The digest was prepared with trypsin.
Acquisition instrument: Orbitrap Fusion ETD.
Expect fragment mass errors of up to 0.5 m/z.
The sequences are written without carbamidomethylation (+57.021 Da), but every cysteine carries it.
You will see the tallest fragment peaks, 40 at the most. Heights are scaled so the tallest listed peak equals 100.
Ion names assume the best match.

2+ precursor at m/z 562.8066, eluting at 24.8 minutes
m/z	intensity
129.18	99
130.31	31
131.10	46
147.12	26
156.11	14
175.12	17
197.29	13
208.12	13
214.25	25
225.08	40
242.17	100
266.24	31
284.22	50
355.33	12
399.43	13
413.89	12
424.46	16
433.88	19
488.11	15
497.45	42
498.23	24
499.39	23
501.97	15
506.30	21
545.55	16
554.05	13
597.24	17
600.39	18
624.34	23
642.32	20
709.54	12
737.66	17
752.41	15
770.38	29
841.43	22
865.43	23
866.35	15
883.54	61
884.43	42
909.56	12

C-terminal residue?
It is lysine (K).

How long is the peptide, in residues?
The peptide has 9 residues.

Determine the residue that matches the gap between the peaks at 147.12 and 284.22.
Difference 137.10, in line with histidine (H) (residue mass 137.06).

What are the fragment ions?
y1+	147.12
y2+	284.22
y5+	642.32
y6+	770.38
y7+	883.54
y8++	506.30
b2+	242.17
b3+	355.33
b5+	597.24
b7+	841.43
y1-H2O+	129.18
y2-H2O+	266.24
y6-H2O+	752.41
y7-H2O+	865.43
y8-H2O++	497.45
b2-NH3+	225.08
a2+	214.25
precursor-H2O++	554.05
y7-H2O+ 13C	866.35
y7+ 13C	884.43

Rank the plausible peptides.
IQLKNEDHK
Assignment confidence: 99%
Runners-up: none

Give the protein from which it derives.
Ferredoxin--NADP reductase (BB050_01996, A0AAC9D027, Flavobacterium anhuiense), residues 149 to 157; it is shared, with other genes numbering 2.

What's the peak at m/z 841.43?
The ion b7+ gives the peak at m/z 841.43; it corresponds to the first 7 residues (IQLKNED), charge 1+.

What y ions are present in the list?
y1, y2, y5, y6, y7 and y8.